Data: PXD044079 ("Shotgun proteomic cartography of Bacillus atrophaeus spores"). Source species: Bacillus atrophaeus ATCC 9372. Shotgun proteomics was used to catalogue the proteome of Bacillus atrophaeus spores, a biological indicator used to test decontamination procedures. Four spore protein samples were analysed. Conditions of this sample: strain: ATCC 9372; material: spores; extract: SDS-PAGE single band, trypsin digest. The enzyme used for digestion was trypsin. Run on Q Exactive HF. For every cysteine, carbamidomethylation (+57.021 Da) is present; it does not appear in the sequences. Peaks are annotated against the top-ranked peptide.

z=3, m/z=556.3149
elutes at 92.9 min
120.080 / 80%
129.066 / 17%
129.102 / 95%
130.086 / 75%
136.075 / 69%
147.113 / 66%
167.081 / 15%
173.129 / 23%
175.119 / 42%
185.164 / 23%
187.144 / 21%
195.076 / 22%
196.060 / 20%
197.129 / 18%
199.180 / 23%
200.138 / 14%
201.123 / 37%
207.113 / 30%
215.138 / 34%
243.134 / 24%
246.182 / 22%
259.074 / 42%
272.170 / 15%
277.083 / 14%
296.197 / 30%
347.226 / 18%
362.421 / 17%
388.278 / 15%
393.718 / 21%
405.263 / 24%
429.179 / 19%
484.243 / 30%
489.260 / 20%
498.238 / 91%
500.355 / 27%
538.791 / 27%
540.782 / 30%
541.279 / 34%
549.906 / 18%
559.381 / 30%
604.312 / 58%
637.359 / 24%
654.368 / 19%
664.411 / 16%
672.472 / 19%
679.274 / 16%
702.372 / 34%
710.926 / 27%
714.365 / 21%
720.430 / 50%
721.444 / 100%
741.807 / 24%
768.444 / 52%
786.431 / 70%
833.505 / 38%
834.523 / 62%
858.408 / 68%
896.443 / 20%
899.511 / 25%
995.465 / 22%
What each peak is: 129.102 y1-H2O, 498.238 b8²⁺, 130.086 y1-NH3, 858.408 b7, 147.113 y1, 604.312 b10²⁺, 768.444 y13²⁺, 702.372 b12-H2O²⁺, 559.381 y5, 710.926 y12²⁺, 405.263 y7²⁺, 995.465 b8, 246.182 y2, 672.472 y6, 347.226 y3
Top hit: MDINRLDHLVLTVK
Match confidence: 99%
Modified residues: none
Chemical formula: C73H127N21O21S
Calculated mass: 1665.9236 Da
Explained intensity: 34%
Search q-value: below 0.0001
Protein's organism: Bacillus atrophaeus
Neutral mass: 1665.923 Da
Residues the ladder does not order: I3-D7